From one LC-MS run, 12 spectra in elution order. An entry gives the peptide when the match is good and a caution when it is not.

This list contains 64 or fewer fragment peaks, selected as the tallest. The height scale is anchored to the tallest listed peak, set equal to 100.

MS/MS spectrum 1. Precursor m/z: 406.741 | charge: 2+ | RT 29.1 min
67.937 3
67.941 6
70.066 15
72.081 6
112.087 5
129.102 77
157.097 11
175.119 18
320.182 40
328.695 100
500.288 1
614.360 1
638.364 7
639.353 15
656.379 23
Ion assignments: y(1) 175.12 | y(5) 656.38 | y(5)^2 328.70 | b(2) 157.10 | b(6) 638.36 | y(5)-NH3 639.35 | y(5)-NH3^2 320.18 | a(2) 129.10 | imm(P) 70.07 | imm(V) 72.08 | imm(R-NH3) 112.09
Proposed sequence: VGVREPR
Confidence: 15%
Other candidates: GVPVRER (10%); VGRDPLR (5%)

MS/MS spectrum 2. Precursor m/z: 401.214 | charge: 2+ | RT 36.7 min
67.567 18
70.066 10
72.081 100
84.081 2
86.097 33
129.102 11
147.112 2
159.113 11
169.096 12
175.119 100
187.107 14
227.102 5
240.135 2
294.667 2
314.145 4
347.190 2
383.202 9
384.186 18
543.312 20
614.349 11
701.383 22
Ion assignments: none made
Proposed sequence: unknown

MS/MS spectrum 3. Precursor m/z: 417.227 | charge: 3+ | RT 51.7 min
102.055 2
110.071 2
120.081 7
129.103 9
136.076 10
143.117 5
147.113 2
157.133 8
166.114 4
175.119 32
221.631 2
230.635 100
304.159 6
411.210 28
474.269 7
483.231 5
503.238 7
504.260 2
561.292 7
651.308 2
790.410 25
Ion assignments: y(1) 175.12 | y(2)^2 166.11 | y(3)^2 230.64 | y(8)^2 504.26 | y(10)^2 561.29 | b(8) 790.41 | y(3)-H2O^2 221.63 | imm(E) 102.06 | imm(F) 120.08
Proposed sequence: KGGAESIFERR
Confidence: 60%
Other candidates: none

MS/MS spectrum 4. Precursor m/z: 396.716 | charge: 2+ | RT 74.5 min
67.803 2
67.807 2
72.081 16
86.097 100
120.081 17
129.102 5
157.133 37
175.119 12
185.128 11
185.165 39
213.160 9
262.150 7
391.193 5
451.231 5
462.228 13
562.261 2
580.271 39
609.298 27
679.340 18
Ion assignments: y(5) 580.27 | y(6) 679.34 | b(2) 213.16 | y(1)-H2O 129.10 | y(5)-H2O 562.26 | a(2) 185.17 | imm(V) 72.08 | imm(L/I) 86.10 | imm(F) 120.08
Proposed sequence: LVFNGDK
Confidence: 45%
Other candidates: none

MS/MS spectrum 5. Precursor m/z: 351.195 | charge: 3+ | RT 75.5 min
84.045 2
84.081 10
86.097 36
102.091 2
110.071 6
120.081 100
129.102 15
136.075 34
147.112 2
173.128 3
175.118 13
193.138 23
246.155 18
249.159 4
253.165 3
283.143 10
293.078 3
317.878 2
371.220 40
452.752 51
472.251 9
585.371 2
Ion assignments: y(1) 175.12 | y(2) 246.16 | y(4) 472.25 | y(6)^2 371.22 | y(7)^2 452.75 | a(2) 283.14 | imm(E-H2O) 84.05 | imm(L/I) 86.10 | imm(F) 120.08 | imm(Y) 136.08
Proposed sequence: FYLRPEAR
Confidence: 90%
Other candidates: none
Modified residues: none
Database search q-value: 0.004

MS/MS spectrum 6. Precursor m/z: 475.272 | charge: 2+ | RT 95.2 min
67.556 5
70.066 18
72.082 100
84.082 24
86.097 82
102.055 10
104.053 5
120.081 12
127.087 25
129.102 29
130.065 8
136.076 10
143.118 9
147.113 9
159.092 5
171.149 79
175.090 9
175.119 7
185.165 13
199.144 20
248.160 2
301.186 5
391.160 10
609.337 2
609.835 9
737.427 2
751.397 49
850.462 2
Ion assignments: y(1) 147.11 | y(2) 248.16 | y(6) 751.40 | y(7) 850.46 | b(2) 199.14 | y(1)-H2O 129.10 | a(2) 171.15 | internal FNE 391.16 | imm(V) 72.08 | imm(K-NH3) 84.08 | imm(L/I) 86.10 | imm(E) 102.06 | imm(F) 120.08
Proposed sequence: VVFNEITK
Confidence: 65%
Other candidates: none

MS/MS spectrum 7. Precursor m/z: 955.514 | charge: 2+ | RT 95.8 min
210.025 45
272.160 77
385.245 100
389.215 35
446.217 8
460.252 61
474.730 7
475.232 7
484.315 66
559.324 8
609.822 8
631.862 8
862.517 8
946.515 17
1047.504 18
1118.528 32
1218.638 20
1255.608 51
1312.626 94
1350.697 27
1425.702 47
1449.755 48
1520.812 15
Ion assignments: none made
Proposed sequence: no confident match

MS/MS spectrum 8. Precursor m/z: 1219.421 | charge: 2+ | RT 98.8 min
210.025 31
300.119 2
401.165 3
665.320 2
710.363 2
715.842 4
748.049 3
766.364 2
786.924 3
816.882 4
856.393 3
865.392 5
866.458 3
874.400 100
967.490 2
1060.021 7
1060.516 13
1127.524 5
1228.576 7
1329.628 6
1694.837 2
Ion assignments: none made
Proposed sequence: not identified

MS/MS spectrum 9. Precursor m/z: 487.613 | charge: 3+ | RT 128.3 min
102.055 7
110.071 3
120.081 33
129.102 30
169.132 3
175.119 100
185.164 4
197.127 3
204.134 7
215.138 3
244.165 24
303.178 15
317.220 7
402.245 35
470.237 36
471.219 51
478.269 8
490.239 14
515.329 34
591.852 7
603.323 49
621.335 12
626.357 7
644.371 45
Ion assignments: y(1) 175.12 | y(2) 303.18 | y(3) 402.25 | y(4) 515.33 | y(5) 644.37 | b(5) 621.34 | y(5)-H2O 626.36 | b(4)-H2O 490.24 | b(5)-H2O 603.32 | a(1) 102.06 | a(2) 215.14 | internal PV-CO 169.13 | internal PV 197.13 | imm(H) 110.07
Proposed sequence: ELQHLPVELVQR
Confidence: 95%
Other candidates: none
Modified residues: none
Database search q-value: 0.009

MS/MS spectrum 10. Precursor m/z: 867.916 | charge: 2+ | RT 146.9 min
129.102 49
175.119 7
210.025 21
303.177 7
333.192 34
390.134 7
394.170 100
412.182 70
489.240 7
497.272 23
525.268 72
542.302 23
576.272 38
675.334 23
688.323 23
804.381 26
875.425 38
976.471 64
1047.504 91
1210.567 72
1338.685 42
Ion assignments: none made
Proposed sequence: no peptide assigned

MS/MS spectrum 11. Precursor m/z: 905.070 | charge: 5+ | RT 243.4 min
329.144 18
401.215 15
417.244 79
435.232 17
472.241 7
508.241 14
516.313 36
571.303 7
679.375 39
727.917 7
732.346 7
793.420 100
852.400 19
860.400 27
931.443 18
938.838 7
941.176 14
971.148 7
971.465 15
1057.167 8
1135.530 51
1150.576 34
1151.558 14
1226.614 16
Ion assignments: none made
Proposed sequence: unassigned

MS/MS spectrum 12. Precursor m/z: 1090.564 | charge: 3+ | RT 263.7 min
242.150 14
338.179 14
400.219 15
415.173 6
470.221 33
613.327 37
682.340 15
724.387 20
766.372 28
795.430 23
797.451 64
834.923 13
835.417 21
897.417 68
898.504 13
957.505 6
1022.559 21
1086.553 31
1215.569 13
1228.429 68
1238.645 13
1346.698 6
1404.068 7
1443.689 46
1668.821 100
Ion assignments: none made
Proposed sequence: unassigned

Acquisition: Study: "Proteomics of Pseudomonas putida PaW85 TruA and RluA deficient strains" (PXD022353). The analysed material came from Pseudomonas putida KT2440. Conditions of this sample: strain: PaW85 (KT2440 isogenic); material: whole cells; genotype: rluA deletion; medium: M9 glucose + casamino acids; time: mid-log phase. Cleaved with trypsin. Measured on LTQ Orbitrap XL.